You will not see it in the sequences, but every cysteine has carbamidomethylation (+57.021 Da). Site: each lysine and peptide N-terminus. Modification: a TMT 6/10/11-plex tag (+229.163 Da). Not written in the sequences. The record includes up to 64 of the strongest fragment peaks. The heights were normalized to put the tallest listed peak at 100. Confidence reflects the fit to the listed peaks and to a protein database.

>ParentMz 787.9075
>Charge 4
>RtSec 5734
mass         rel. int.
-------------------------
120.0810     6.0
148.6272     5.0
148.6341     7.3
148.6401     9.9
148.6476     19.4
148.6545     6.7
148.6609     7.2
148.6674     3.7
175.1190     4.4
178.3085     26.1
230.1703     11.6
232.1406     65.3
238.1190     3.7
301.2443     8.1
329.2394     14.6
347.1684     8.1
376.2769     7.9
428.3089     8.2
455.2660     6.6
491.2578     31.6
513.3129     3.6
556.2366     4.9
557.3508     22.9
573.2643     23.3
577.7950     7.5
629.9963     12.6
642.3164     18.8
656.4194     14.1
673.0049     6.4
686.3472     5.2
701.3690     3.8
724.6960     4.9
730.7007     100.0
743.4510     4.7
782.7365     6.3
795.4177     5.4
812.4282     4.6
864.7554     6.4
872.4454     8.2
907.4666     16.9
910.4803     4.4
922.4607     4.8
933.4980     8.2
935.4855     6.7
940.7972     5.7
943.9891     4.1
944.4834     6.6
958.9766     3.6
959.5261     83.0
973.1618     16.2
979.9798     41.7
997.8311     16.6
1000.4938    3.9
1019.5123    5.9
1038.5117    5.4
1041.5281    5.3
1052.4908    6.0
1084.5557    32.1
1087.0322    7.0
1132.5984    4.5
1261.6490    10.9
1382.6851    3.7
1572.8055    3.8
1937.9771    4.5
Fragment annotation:
- 120.0810: imm. F
- 175.1190: y1
- 230.1703: whole tag
- 232.1406: y2
- 301.2443: a1
- 329.2394: b1
- 347.1684: y3
- 428.3089: b2
- 556.2366: y5-NH3
- 557.3508: b3
- 573.2643: y5
- 656.4194: b4
- 686.3472: y6
- 743.4510: b5
- 864.7554: y24 3+
- 872.4454: y8
- 935.4855: b16-H2O 2+
- 940.7972: y26 3+
- 944.4834: b16 2+
- 1000.4938: b17-NH3 2+
- 1019.5123: y9
- 1084.5557: y20 2+
- 1132.5984: y10
- 1261.6490: y11
- 1572.8055: y14
Putative IDs:
1. VVEVSTDPSAPSRPVDELFSVIPEDGR and a sodium ion in place of a proton (+21.982 Da), position not fixed by the fragments (high, 90%)
Precursor neutral mass: 3147.601 Da

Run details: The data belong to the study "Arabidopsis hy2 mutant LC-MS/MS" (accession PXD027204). Taxon: Arabidopsis thaliana. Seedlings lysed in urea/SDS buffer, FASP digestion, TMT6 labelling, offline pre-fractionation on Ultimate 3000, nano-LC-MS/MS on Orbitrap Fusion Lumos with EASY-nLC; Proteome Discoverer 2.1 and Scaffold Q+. Protein cleavage by trypsin. Mass spectrometer: Orbitrap Fusion Lumos. Fragmentation method: HCD.